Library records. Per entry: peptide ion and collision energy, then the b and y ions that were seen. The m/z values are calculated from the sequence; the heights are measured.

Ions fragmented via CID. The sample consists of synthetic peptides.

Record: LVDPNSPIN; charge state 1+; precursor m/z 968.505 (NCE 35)
    mass 343.198 I 0.120 label y3
    mass 430.230 I 0.090 label y4
    mass 539.282 I 0.020 label b5
    mass 544.273 I 0.020 label y5
    mass 626.314 I 0.420 label b6
    mass 641.325 I 0.560 label y6
    mass 723.367 I 0.030 label b7
    mass 756.352 I 1.000 label y7
    mass 836.451 I 0.620 label b8

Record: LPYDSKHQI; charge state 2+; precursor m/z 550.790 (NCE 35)
    mass 211.144 I 0.030 label b2
    mass 260.160 I 0.030 label y2
    mass 374.207 I 0.020 label b3
    mass 397.219 I 0.080 label y3
    mass 421.214 I 0.020 label b7^2
    mass 445.722 I 0.130 label y7^2
    mass 485.243 I 0.190 label b8^2
    mass 489.234 I 0.060 label b4
    mass 494.248 I 1.000 label y8^2
    mass 525.314 I 0.020 label y4
    mass 576.266 I 0.010 label b5
    mass 612.346 I 0.060 label y5
    mass 704.361 I 0.080 label b6
    mass 727.373 I 0.070 label y6
    mass 841.420 I 0.010 label b7
    mass 890.437 I 0.140 label y7
    mass 987.489 I 0.020 label y8

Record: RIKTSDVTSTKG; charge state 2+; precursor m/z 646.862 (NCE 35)
    mass 204.134 I 0.066 label y2
    mass 270.192 I 0.033 label b2
    mass 296.669 I 0.016 label y6^2
    mass 305.182 I 0.082 label y3
    mass 392.214 I 0.098 label y4
    mass 398.287 I 0.098 label b3
    mass 493.262 I 0.098 label y5
    mass 499.335 I 0.049 label b4
    mass 545.299 I 0.164 label b10^2
    mass 568.812 I 0.377 label y11^2
    mass 586.367 I 0.066 label b5
    mass 592.330 I 0.328 label y6
    mass 609.346 I 1.000 label b11^2
    mass 701.394 I 0.377 label b6
    mass 707.357 I 0.033 label y7
    mass 794.389 I 0.049 label y8
    mass 800.462 I 0.213 label b7
    mass 895.437 I 0.016 label y9
    mass 901.510 I 0.131 label b8
    mass 988.542 I 0.131 label b9
    mass 1089.590 I 0.197 label b10
    mass 1136.616 I 0.033 label y11

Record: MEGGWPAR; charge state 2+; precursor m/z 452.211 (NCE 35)
    mass 175.119 I 0.040 label y1
    mass 261.090 I 0.390 label b2
    mass 318.112 I 0.050 label b3
    mass 343.209 I 0.380 label y3
    mass 375.133 I 0.070 label b4
    mass 386.690 I 0.020 label y7^2
    mass 529.288 I 0.090 label y4
    mass 561.213 I 0.140 label b5
    mass 586.310 I 0.060 label y5
    mass 643.331 I 1.000 label y6
    mass 729.302 I 0.010 label b7
    mass 772.374 I 0.150 label y7

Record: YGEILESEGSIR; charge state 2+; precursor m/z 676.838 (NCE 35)
    mass 221.092 I 0.070 label b2
    mass 288.203 I 0.040 label y2
    mass 350.135 I 0.310 label b3
    mass 375.235 I 0.070 label y3
    mass 432.257 I 0.280 label y4
    mass 445.733 I 0.050 label y8^2
    mass 463.219 I 0.270 label b4
    mass 561.299 I 0.170 label y5
    mass 566.796 I 0.040 label y10^2
    mass 576.303 I 0.290 label b5
    mass 595.307 I 0.010 label y11^2
    mass 648.331 I 0.630 label y6
    mass 705.345 I 0.170 label b6
    mass 777.374 I 0.960 label y7
    mass 792.377 I 0.080 label b7
    mass 890.458 I 1.000 label y8
    mass 921.420 I 0.110 label b8
    mass 978.441 I 0.060 label b9
    mass 1003.542 I 0.310 label y9
    mass 1065.474 I 0.040 label b10
    mass 1132.584 I 0.030 label y10
    mass 1178.558 I 0.050 label b11
    mass 1189.606 I 0.040 label y11

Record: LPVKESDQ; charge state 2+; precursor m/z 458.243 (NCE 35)
    mass 147.076 I 0.040 label y1
    mass 211.144 I 0.060 label b2
    mass 262.103 I 0.020 label y2
    mass 310.213 I 0.040 label b3
    mass 353.174 I 0.020 label y6^2
    mass 385.208 I 0.030 label b7^2
    mass 401.701 I 1.000 label y7^2
    mass 438.307 I 0.010 label b4
    mass 606.273 I 0.070 label y5
    mass 654.382 I 0.020 label b6
    mass 705.341 I 0.190 label y6
    mass 769.409 I 0.120 label b7
    mass 802.394 I 0.120 label y7

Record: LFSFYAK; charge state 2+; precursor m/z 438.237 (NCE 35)
    mass 261.160 I 0.340 label b2
    mass 348.192 I 0.030 label b3
    mass 381.213 I 0.020 label y3
    mass 528.282 I 0.040 label y4
    mass 615.314 I 1.000 label y5
    mass 762.382 I 0.100 label y6

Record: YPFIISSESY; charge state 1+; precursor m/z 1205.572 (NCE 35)
    mass 408.192 I 0.140 label b3
    mass 485.188 I 0.030 label y4
    mass 521.276 I 0.440 label b4
    mass 572.220 I 0.040 label y5
    mass 634.360 I 0.940 label b5
    mass 685.304 I 0.170 label y6
    mass 721.392 I 0.270 label b6
    mass 798.388 I 0.110 label y7
    mass 808.424 I 0.120 label b7
    mass 937.467 I 1.000 label b8
    mass 945.456 I 0.030 label y8
    mass 1024.499 I 0.670 label b9
    mass 1042.509 I 0.130 label y9

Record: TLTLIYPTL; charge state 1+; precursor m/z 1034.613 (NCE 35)
    mass 330.202 I 0.079 label y3
    mass 429.271 I 0.032 label b4
    mass 493.266 I 0.651 label y4
    mass 542.355 I 0.143 label b5
    mass 606.350 I 0.063 label y5
    mass 705.418 I 1.000 label b6
    mass 719.434 I 0.048 label y6
    mass 802.471 I 0.095 label b7
    mass 820.482 I 0.079 label y7
    mass 903.519 I 0.175 label b8

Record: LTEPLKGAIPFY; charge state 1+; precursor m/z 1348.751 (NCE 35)
    mass 554.318 I 0.030 label b5
    mass 682.413 I 0.050 label b6
    mass 739.435 I 0.040 label b7
    mass 795.440 I 0.070 label y7
    mass 810.472 I 0.180 label b8
    mass 923.556 I 1.000 label b9
    mass 1005.577 I 0.120 label y9
    mass 1020.609 I 0.020 label b10
    mass 1134.619 I 0.020 label y10
    mass 1167.677 I 0.090 label b11

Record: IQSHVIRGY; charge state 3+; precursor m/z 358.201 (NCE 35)
    mass 182.081 I 0.020 label y1
    mass 233.624 I 0.040 label b4^2
    mass 242.150 I 0.120 label b2
    mass 283.158 I 0.040 label b5^2
    mass 304.182 I 0.130 label y5^2
    mass 329.182 I 0.010 label b3
    mass 339.700 I 0.080 label b6^2
    mass 372.711 I 0.060 label y6^2
    mass 395.204 I 0.030 label y3
    mass 416.227 I 1.000 label y7^2
    mass 417.751 I 0.010 label b7^2
    mass 446.262 I 0.010 label b8^2
    mass 466.241 I 0.110 label b4
    mass 480.257 I 0.580 label y8^2
    mass 508.288 I 0.150 label y4
    mass 607.356 I 0.060 label y5

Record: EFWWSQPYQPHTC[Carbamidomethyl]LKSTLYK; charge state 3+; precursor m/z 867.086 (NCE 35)
    mass 277.118 I 0.020 label b2
    mass 310.176 I 0.040 label y2
    mass 423.260 I 0.020 label y3
    mass 426.763 I 0.010 label y7^2
    mass 463.198 I 0.090 label b3
    mass 506.778 I 0.030 label y8^2
    mass 524.308 I 0.010 label y4
    mass 557.302 I 0.030 label y9^2
    mass 611.340 I 0.050 label y5
    mass 625.832 I 0.040 label y10^2
    mass 649.277 I 0.090 label b4
    mass 674.358 I 0.390 label y11^2
    mass 736.309 I 0.080 label b5
    mass 738.387 I 0.090 label y12^2
    mass 739.435 I 0.050 label y6
    mass 743.831 I 0.020 label b11^2
    mass 794.354 I 0.050 label b12^2
    mass 819.919 I 0.080 label y13^2
    mass 852.519 I 0.020 label y7
    mass 932.475 I 0.110 label y15^2
    mass 975.991 I 1.000 label y16^2
    mass 1012.550 I 0.030 label y8
    mass 1038.475 I 0.020 label b16^2
    mass 1069.030 I 0.560 label y17^2
    mass 1113.597 I 0.050 label y9
    mass 1124.484 I 0.010 label b8
    mass 1145.541 I 0.010 label b18^2
    mass 1162.070 I 0.130 label y18^2
    mass 1235.604 I 0.020 label y19^2
    mass 1250.656 I 0.020 label y10
    mass 1252.542 I 0.070 label b9
    mass 1347.709 I 0.150 label y11
    mass 1349.595 I 0.040 label b10
    mass 1486.654 I 0.010 label b11
    mass 1587.702 I 0.020 label b12

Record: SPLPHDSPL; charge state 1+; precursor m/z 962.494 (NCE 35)
    mass 532.288 I 0.060 label b5
    mass 568.273 I 0.060 label y5
    mass 647.315 I 0.400 label b6
    mass 665.325 I 1.000 label y6
    mass 734.347 I 0.620 label b7
    mass 778.409 I 0.180 label y7
    mass 831.400 I 0.110 label b8

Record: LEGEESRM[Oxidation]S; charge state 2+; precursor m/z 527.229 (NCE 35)
    mass 243.134 I 0.250 label b2
    mass 253.085 I 0.020 label y2
    mass 300.155 I 0.030 label b3
    mass 401.190 I 0.020 label b7^2
    mass 406.166 I 0.040 label y7^2
    mass 409.186 I 0.050 label y3
    mass 429.198 I 0.090 label b4
    mass 470.687 I 0.110 label y8^2
    mass 474.708 I 0.330 label b8^2
    mass 496.218 I 0.200 label y4
    mass 558.241 I 0.030 label b5
    mass 625.261 I 0.240 label y5
    mass 754.304 I 0.050 label y6
    mass 801.374 I 0.060 label b7
    mass 811.325 I 1.000 label y7
    mass 940.368 I 0.050 label y8